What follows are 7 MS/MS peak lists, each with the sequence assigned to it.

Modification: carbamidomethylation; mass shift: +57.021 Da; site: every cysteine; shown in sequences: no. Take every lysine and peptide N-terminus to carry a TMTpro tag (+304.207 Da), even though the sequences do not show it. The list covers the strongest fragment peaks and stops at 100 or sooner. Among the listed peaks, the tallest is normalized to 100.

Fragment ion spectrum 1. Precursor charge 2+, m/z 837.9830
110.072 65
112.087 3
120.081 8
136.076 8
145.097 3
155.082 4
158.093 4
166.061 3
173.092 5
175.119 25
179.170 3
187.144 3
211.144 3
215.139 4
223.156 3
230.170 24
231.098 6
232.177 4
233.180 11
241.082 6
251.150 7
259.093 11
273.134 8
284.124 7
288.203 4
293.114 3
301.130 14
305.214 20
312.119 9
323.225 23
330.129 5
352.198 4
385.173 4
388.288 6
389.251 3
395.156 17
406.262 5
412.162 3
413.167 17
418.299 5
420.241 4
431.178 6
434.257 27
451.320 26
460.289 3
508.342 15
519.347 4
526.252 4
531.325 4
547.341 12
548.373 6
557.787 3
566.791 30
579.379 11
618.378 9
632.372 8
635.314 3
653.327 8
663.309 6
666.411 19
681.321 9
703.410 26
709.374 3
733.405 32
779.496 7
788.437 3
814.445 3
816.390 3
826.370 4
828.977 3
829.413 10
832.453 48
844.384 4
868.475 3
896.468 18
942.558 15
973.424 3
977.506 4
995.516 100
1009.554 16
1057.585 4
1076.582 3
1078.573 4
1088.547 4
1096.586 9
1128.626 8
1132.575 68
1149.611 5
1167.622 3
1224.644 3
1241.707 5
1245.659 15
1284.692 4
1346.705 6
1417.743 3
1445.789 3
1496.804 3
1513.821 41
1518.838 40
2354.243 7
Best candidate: EIADYLSAGK [very high]
Modifications: only the fixed ones
Share of listed intensity explained: 26%
From protein: IST1 homolog (IST1, A0A9F2QZM5)
Protein positions: 39-48
Assignments: 136.076 = imm(Y), 305.214 = cleaved tag, 406.262 = a1, 434.257 = b1, 451.320 = y1, 508.342 = y2, 519.347 = a2, 547.341 = b2, 579.379 = y3, 618.378 = b3, 666.411 = y4, 733.405 = b4, 779.496 = y5, 828.977 = precursor-H2O^2, 868.475 = a5, 896.468 = b5, 942.558 = y6, 1009.554 = b6, 1057.585 = y7, 1078.573 = b7-H2O, 1096.586 = b7, 1128.626 = y8, 1149.611 = b8-H2O, 1167.622 = b8, 1224.644 = b9, 1241.707 = y9

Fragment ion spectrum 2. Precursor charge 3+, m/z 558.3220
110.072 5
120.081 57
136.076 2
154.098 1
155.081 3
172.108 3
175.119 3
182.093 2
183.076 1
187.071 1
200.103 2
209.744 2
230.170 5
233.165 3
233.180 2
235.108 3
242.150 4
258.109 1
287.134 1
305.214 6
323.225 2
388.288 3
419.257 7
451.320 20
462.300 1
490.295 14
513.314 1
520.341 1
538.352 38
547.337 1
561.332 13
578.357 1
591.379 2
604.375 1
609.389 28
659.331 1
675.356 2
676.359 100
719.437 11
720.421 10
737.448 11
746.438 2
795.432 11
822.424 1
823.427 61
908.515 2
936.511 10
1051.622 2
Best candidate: NAADFIQASK [very high]
Modifications: only the fixed ones
Share of listed intensity explained: 90%
From protein: ATP synthase subunit d, mitochondrial (ATP5PD, A0A9F5MX11)
Protein positions: 100-109
Assignments: 120.081 = imm(F), 172.108 = internal QA-CO, 187.071 = internal AD, 200.103 = internal QA, 242.150 = internal IQ, 258.109 = internal AAD, 287.134 = internal QAS, 305.214 = cleaved tag, 419.257 = b1, 451.320 = y1, 462.300 = a2, 490.295 = b2, 520.341 = y2-H2O, 538.352 = y2, 561.332 = b3, 591.379 = y3-H2O, 609.389 = y3, 659.331 = b4-NH3, 676.359 = b4, 719.437 = y4-H2O, 720.421 = y4-NH3, 737.448 = y4, 795.432 = a5, 823.427 = b5, 908.515 = a6, 936.511 = b6

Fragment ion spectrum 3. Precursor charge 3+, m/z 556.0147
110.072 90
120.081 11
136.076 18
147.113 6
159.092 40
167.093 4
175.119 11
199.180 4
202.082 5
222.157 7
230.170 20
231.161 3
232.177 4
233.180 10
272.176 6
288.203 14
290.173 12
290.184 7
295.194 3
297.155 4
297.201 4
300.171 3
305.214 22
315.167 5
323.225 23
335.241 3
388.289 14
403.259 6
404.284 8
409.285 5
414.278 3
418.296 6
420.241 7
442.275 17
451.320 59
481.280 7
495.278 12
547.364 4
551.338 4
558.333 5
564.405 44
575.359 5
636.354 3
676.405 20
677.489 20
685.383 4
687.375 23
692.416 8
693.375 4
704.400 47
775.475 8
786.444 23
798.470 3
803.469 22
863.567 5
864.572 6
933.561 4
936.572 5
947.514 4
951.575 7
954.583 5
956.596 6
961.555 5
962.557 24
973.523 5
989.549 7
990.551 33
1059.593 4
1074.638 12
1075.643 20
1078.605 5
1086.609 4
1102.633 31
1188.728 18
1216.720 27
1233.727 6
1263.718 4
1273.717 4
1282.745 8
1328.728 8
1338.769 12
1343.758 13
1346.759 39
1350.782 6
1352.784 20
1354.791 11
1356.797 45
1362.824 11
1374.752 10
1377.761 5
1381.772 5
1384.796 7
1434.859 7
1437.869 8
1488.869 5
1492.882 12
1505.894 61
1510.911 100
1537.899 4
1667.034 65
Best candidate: RNEVWLLK [very high]
Modifications: only the fixed ones
Share of listed intensity explained: 29%
From protein: Heme-binding protein 1 (HEBP1, A0A9F2KVR3)
Protein positions: 181-188
Assignments: 159.092 = imm(W), 231.161 = b1^2, 305.214 = cleaved tag, 451.320 = y1, 495.278 = b5^2, 547.364 = a2, 558.333 = b2-NH3, 564.405 = y2, 575.359 = b2, 676.405 = a3, 677.489 = y3, 687.375 = b3-NH3, 704.400 = b3, 775.475 = a4, 786.444 = b4-NH3, 803.469 = b4, 863.567 = y4, 961.555 = a5, 989.549 = b5, 1074.638 = a6, 1102.633 = b6

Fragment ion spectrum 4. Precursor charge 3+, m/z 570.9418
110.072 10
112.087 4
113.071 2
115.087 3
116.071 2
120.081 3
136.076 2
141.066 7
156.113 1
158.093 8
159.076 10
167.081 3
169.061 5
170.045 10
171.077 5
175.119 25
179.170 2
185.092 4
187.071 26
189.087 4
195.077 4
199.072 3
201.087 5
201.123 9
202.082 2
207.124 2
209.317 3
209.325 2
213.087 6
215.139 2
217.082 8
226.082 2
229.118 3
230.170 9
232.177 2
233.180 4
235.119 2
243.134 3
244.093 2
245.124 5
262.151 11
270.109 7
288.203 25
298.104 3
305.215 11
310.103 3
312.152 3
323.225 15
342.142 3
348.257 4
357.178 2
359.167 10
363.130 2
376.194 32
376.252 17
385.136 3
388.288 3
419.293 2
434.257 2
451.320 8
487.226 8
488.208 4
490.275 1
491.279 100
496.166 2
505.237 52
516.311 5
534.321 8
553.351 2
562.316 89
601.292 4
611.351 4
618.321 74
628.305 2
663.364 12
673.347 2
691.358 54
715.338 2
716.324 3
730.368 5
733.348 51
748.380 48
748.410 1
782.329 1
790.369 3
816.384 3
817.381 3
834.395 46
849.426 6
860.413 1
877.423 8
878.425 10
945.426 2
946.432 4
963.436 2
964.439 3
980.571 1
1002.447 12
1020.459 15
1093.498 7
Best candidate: ADAEGETDLENSR [very high]
Modifications: only the fixed ones
Share of listed intensity explained: 79%
From protein: Talin-1 isoform X1 (TLN1, A0A9F2WIY9)
Protein positions: 859-871
Assignments: 112.087 = imm(R-NH3), 158.093 = y1-NH3, 159.076 = internal DA-CO, 175.119 = y1, 187.071 = internal DA, 189.087 = internal TD-CO, 199.072 = internal TD-H2O, 201.087 = internal AE, 201.123 = internal DL-CO, 202.082 = internal NS, 215.139 = internal LE-CO, 217.082 = internal TD, 226.082 = internal EN-H2O, 229.118 = internal DL, 243.134 = internal LE, 244.093 = internal EN, 245.124 = y2-NH3, 262.151 = y2, 305.215 = cleaved tag, 348.257 = a1, 357.178 = internal LEN, 359.167 = y3-NH3, 376.194 = y3, 376.252 = b1, 487.226 = y4-H2O, 488.208 = y4-NH3, 491.279 = b2, 505.237 = y4, 534.321 = a3, 562.316 = b3, 601.292 = y5-NH3, 618.321 = y5, 663.364 = a4, 673.347 = b4-H2O, 691.358 = b4, 715.338 = y6-H2O, 716.324 = y6-NH3, 730.368 = b5-H2O, 733.348 = y6, 748.380 = b5, 816.384 = y7-H2O, 834.395 = y7, 849.426 = a6, 877.423 = b6, 945.426 = y8-H2O, 963.436 = y8, 1002.447 = y9-H2O, 1020.459 = y9, 1093.498 = b8

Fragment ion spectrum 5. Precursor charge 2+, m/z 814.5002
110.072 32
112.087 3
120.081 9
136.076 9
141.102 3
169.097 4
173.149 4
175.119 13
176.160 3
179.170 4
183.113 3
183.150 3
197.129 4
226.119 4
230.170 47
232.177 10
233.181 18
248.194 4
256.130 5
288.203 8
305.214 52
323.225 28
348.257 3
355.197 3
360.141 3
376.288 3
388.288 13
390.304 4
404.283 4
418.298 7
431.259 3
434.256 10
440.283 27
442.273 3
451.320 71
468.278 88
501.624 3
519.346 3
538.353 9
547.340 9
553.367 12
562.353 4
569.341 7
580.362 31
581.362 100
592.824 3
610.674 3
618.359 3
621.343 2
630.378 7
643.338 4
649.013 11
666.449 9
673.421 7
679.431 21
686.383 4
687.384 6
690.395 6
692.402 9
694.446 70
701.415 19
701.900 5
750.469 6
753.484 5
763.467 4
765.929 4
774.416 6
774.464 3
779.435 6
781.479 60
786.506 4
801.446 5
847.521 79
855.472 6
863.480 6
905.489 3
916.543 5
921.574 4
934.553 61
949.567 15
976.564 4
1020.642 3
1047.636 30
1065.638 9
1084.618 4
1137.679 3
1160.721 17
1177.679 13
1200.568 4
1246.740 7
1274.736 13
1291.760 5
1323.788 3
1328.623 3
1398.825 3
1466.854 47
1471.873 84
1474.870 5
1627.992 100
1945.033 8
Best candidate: YLISPAVEK [very high]
Modifications: only the fixed ones
Share of listed intensity explained: 59%
From protein: Proteasome assembly chaperone 2 (PSMG2, A0A9F2WGC4)
Protein positions: 142-150
Assignments: 136.076 = imm(Y), 141.102 = internal PA-CO, 169.097 = internal PA, 256.130 = internal SPA, 305.214 = cleaved tag, 355.197 = internal SPAV, 440.283 = a1, 451.320 = y1, 468.278 = b1, 553.367 = a2, 562.353 = y2-H2O, 580.362 = y2, 581.362 = b2, 666.449 = a3, 679.431 = y3, 694.446 = b3, 750.469 = y4, 753.484 = a4, 763.467 = b4-H2O, 781.479 = b4, 847.521 = y5, 916.543 = y6-H2O, 921.574 = a6, 934.553 = y6, 949.567 = b6, 1047.636 = y7, 1160.721 = y8, 1177.679 = b8, 1627.992 = precursor

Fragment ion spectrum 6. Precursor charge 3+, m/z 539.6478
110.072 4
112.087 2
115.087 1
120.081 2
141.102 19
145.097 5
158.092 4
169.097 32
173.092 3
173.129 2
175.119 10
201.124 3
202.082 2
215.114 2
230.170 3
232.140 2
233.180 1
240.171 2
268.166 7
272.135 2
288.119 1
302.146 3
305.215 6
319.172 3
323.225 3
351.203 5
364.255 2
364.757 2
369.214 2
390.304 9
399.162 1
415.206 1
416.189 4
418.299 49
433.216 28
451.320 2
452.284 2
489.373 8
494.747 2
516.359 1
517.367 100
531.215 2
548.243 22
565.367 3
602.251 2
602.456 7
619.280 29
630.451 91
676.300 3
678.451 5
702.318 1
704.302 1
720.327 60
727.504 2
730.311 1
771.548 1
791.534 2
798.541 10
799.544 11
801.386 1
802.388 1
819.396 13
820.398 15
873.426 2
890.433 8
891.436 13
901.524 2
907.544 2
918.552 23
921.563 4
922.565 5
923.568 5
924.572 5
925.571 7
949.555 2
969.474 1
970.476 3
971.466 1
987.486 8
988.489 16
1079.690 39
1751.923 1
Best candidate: LVIPAVTADNSGR [very high]
Modifications: only the fixed ones
Share of listed intensity explained: 73%
From protein: Titin (TTN, A0A9F5I8Y1)
Protein positions: 65-77
Assignments: 112.087 = imm(R-NH3), 141.102 = internal PA-CO, 145.097 = internal TA-CO, 158.092 = y1-NH3, 169.097 = internal PA, 173.092 = internal TA, 173.129 = internal VT-CO, 175.119 = y1, 201.124 = internal VT, 202.082 = internal NS, 215.114 = y2-NH3, 232.140 = y2, 268.166 = internal PAV, 288.119 = internal TAD, 302.146 = y3-NH3, 305.215 = cleaved tag, 319.172 = y3, 369.214 = internal PAVT, 390.304 = a1, 415.206 = y4-H2O, 416.189 = y4-NH3, 418.299 = b1, 433.216 = y4, 489.373 = a2, 517.367 = b2, 531.215 = y5-NH3, 548.243 = y5, 602.251 = y6-NH3, 602.456 = a3, 619.280 = y6, 630.451 = b3, 702.318 = y7-H2O, 720.327 = y7, 727.504 = b4, 798.541 = b5, 801.386 = y8-H2O, 802.388 = y8-H2O isotope, 819.396 = y8, 890.433 = y9, 969.474 = y10-H2O, 987.486 = y10

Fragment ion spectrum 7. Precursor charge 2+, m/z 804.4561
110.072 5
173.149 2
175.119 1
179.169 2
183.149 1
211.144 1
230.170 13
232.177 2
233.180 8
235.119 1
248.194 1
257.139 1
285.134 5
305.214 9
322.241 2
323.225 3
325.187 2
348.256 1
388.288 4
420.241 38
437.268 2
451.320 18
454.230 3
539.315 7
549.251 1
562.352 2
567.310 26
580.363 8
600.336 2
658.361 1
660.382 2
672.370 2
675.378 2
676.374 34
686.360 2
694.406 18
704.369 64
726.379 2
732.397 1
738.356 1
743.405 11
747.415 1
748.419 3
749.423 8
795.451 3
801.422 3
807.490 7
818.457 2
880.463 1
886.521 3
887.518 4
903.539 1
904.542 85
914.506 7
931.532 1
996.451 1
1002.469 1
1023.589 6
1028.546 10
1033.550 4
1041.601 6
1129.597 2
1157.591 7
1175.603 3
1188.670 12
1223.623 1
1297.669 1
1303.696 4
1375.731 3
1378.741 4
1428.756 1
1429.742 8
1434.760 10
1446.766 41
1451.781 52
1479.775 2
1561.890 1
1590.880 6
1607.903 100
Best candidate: DFHPLNEK [very high]
Modifications: only the fixed ones
Share of listed intensity explained: 68%
From protein: Alpha-2-macroglobulin (LOC103057914, A0A9F5J5F3)
Protein positions: 145-152
Assignments: 110.072 = imm(H), 183.149 = internal PL-CO, 211.144 = internal PL, 235.119 = internal HP, 257.139 = internal FH-CO, 285.134 = internal FH, 305.214 = cleaved tag, 325.187 = internal PLN, 420.241 = b1, 451.320 = y1, 454.230 = internal PLNE, 539.315 = a2, 562.352 = y2-H2O, 567.310 = b2, 580.363 = y2, 676.374 = a3, 686.360 = b3-H2O, 694.406 = y3, 704.369 = b3, 795.451 = precursor-H2O^2, 801.422 = b4, 807.490 = y4, 887.518 = y5-NH3, 904.542 = y5, 914.506 = b5, 1023.589 = y6-H2O, 1028.546 = b6, 1041.601 = y6, 1129.597 = a7, 1157.591 = b7, 1188.670 = y7, 1607.903 = precursor

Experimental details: In terms of species, the sample is from Python bivittatus. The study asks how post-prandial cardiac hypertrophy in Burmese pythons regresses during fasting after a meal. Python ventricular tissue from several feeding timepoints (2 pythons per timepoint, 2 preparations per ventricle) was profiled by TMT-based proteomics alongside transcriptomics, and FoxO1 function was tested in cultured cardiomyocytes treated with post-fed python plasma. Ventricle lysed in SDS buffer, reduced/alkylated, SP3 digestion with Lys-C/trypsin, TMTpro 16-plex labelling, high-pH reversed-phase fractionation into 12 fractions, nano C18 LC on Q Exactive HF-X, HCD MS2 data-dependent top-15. The proteins had been digested by trypsin. Acquired on Q Exactive HF-X. Processing: isotope clusters collapsed and converted to charge 1; other peaks left as measured.